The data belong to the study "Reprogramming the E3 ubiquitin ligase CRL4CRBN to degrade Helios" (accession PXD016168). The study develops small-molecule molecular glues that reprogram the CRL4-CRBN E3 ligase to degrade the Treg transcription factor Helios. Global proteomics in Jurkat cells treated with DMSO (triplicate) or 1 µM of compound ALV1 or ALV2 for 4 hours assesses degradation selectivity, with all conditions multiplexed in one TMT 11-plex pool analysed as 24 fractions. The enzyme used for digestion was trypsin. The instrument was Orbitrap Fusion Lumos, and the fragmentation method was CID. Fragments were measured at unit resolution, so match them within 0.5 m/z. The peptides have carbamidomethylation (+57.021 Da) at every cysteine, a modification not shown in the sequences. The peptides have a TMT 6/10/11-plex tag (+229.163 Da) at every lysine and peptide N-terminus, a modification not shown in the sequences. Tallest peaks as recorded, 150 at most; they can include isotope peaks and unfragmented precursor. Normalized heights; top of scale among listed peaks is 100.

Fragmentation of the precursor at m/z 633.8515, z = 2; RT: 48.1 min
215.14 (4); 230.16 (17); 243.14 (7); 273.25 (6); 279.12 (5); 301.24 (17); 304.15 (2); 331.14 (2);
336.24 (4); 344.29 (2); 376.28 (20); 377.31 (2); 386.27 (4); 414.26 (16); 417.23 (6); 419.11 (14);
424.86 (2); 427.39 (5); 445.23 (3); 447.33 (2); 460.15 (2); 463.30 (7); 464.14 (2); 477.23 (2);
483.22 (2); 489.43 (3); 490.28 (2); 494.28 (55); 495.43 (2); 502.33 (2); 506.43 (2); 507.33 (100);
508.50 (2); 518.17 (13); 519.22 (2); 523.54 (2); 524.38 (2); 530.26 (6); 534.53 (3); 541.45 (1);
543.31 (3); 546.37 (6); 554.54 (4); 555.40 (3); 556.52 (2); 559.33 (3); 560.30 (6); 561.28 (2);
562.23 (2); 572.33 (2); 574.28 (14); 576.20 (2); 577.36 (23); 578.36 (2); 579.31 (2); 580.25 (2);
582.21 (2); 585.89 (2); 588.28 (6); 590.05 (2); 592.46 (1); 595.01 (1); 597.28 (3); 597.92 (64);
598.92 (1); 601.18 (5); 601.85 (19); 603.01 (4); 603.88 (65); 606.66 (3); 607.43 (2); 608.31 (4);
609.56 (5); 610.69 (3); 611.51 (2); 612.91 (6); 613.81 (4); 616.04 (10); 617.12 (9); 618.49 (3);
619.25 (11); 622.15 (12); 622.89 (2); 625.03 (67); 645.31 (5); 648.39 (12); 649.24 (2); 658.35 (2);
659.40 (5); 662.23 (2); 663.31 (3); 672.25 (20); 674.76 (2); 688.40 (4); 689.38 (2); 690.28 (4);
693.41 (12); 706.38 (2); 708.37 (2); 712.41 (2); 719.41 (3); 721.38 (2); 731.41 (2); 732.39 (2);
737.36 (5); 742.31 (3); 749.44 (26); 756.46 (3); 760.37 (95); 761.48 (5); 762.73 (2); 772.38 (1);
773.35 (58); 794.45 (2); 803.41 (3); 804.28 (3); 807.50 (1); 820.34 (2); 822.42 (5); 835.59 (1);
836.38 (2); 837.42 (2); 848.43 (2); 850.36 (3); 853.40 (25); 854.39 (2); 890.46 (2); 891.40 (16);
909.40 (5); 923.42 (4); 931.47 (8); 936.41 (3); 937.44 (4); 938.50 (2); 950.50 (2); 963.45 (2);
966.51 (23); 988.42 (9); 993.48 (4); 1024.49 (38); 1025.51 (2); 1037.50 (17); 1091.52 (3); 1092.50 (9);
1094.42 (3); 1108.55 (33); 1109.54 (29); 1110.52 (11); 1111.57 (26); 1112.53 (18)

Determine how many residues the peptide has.
The peptide is 7 residues long.

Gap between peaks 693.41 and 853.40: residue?
Between the peaks lies a gap of 159.99, matching cysteine (C) with carbamidomethylation, for which the residue mass is 160.03.

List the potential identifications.
ALCADMK
Posterior probability: 98%

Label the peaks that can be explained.
507.33 (y2) | 760.37 (b5) | 625.03 (precursor-H2O++) | 853.40 (y5) | 966.51 (y6) | 376.28 (y1) | 301.24 (b1) | 891.40 (b6) | 414.26 (b2) | 574.28 (b3) | 693.41 (y4) | 546.37 (a3) | 273.25 (a1) | 761.48 (b5 isotope) | 645.31 (b4) | 386.27 (a2) | 742.31 (b5-H2O) | 836.38 (y5-NH3) | 377.31 (y1 isotope) | 508.50 (y2 isotope) | 854.39 (y5 isotope)

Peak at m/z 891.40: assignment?
m/z: 891.40 | Ion: b6 | Description: the first 6 residues (ALCADM), charge 1+

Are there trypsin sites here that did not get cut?
Missed cleavages: none.

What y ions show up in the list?
y1, y2, y4, y5 and y6.